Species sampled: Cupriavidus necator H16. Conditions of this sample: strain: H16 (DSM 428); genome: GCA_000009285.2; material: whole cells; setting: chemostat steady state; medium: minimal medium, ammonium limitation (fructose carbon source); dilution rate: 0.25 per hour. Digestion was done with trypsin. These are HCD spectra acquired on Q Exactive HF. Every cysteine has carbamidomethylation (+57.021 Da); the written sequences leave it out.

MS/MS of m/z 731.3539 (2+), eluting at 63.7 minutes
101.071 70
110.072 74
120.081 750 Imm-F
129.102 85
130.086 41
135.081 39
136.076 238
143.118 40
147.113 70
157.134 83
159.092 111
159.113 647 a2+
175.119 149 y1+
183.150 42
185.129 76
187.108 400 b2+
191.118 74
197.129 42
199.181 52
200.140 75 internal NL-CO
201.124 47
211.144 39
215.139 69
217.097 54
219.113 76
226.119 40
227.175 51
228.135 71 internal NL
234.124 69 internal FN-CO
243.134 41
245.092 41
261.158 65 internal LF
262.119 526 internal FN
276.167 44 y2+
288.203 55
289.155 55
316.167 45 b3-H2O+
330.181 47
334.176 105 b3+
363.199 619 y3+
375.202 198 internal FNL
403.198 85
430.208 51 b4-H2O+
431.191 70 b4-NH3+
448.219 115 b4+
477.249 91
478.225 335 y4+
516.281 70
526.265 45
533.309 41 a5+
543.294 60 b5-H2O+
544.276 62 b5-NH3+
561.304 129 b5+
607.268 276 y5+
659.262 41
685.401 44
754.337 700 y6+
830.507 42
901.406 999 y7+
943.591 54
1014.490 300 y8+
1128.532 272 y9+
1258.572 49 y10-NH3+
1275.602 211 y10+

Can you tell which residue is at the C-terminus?
R, that is, arginine.

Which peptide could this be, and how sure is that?
SVFNLFFEN[Deamidated]STR (prob. 99%)

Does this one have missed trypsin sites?
No site was missed.

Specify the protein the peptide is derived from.
Aspartate carbamoyltransferase catalytic subunit (pyrB, Q0K7N2), residues 60 to 71.